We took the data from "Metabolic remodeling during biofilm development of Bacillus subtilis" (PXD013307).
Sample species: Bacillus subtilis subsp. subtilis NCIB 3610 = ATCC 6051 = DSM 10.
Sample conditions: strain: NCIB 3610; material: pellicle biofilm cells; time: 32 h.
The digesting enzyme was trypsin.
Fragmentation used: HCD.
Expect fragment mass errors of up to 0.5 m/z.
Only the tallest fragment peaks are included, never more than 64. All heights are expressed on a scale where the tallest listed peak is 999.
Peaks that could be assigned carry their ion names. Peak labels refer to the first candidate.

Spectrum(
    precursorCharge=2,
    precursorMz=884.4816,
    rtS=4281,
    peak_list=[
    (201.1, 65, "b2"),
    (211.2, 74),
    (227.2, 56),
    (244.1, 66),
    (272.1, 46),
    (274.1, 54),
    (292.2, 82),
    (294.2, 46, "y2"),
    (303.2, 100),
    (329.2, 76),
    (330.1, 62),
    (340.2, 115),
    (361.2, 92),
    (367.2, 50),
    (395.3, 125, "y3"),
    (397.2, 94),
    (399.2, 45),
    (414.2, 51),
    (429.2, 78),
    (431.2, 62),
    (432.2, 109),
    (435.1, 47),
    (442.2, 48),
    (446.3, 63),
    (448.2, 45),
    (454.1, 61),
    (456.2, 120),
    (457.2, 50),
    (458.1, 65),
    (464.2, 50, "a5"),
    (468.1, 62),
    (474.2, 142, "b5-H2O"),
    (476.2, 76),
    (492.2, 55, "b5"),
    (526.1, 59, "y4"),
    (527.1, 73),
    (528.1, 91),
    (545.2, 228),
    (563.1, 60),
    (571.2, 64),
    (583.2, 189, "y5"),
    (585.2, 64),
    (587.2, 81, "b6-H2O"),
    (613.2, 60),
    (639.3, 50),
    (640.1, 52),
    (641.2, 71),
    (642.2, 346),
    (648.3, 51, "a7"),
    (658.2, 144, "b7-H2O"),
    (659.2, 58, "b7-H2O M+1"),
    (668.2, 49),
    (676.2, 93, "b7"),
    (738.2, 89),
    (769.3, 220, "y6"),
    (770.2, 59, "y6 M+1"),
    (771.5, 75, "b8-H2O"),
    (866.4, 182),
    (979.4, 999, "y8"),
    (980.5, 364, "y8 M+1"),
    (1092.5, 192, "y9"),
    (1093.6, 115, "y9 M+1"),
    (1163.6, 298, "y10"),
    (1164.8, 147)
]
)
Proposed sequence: LSFGSLAIPIWGMTFK
Match probability: 0.99
Chemical formula: C86H130N18O20S
Calculated monoisotopic mass: 1766.9429 Da
Mass error: +3.2 ppm
Bond coverage: 10 of 15
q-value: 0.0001
Protein's organism: Bacillus subtilis
Precursor neutral mass: 1766.949 Da
Order taken from the database: L1-S2, F3-S5, P9-I10, F15-K16